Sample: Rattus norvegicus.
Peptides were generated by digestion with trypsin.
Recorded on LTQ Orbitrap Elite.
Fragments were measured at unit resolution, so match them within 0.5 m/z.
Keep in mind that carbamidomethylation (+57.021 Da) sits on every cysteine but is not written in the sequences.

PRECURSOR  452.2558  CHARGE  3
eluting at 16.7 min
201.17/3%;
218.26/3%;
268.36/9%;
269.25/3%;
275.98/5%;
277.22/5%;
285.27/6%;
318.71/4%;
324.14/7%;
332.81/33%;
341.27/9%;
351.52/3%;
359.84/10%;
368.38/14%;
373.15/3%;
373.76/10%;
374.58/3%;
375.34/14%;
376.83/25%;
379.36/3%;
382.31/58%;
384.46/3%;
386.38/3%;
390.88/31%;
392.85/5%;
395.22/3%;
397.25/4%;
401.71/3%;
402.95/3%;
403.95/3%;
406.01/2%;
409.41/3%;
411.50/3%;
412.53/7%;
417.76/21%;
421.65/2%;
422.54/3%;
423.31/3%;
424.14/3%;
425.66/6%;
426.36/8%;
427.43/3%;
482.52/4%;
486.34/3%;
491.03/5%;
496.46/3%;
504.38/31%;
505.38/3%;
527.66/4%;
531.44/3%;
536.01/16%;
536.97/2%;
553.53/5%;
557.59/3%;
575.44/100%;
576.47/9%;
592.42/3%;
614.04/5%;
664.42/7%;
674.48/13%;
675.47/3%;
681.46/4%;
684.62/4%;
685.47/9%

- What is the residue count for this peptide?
  The peptide is 12 residues long.

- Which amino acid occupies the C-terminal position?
  Arginine (R).

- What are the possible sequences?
  KRPGNQVAEVTR
Est. probability: 99%

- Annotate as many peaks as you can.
  575.44 y5, 382.31 b3, 390.88 b7^2, 504.38 y4, 536.01 y10^2, 375.34 y3, 674.48 y6, 341.27 b6^2, 268.36 b2-NH3 or b5-H2O^2, 576.47 y5 M+1, 285.27 b2, 681.46 b6, 505.38 y4 M+1, 486.34 y4-H2O, 675.47 y6 M+1

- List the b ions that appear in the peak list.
  b2, b3, b6 and b7.

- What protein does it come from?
  Dishevelled associated activator of morphogenesis 2 (Daam2, A0A0G2K988), residues 1095 to 1106 (other genes whose proteins hold it: 1).